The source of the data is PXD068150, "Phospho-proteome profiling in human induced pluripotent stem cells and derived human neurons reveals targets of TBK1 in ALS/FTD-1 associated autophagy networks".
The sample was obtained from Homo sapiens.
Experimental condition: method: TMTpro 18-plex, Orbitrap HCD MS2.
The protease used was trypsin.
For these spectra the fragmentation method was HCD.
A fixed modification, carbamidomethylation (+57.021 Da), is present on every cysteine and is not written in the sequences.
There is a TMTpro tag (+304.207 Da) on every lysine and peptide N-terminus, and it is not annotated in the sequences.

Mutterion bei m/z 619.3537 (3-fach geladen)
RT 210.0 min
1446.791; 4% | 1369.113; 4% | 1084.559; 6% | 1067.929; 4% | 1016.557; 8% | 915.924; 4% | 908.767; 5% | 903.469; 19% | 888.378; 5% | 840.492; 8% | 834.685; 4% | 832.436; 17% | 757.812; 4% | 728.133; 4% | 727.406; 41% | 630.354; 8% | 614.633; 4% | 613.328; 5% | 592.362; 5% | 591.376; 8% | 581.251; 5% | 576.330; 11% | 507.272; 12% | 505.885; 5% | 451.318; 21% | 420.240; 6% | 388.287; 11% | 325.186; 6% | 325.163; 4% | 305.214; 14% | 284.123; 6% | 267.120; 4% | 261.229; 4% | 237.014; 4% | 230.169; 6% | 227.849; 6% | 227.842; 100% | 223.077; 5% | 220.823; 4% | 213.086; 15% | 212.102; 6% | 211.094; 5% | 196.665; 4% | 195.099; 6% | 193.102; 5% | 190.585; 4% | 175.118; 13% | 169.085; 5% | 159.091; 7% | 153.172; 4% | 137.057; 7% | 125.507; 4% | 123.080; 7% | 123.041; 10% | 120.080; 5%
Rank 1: N(deam)SLPDALLPNLLDR
Est. probability: 0.99
PTMs: deamidation on N1 | Chemical formula: C76[13C]7H139N19[15N]2O26 | Monoisotopic mass: 1855.0376 Da | Share of listed intensity explained: 33% | Cleavages seen: 8 of 13 | Protein match: Dedicator of cytokinesis protein 7 (DOCK7, Q96N67) | Protein positions: 200-213
Ions assigned: 175.118 -> y1 | 630.354 -> y5 | 727.406 -> y6 | 840.492 -> y7 | 420.240 -> b1 | 507.272 -> b2 | 832.436 -> b5 | 903.469 -> b6 | 1016.557 -> b7 | 613.328 -> y5-NH3 | 592.362 -> a3 | 284.123 -> internal PDA | 325.186 -> internal LPN | 305.214 -> intact tag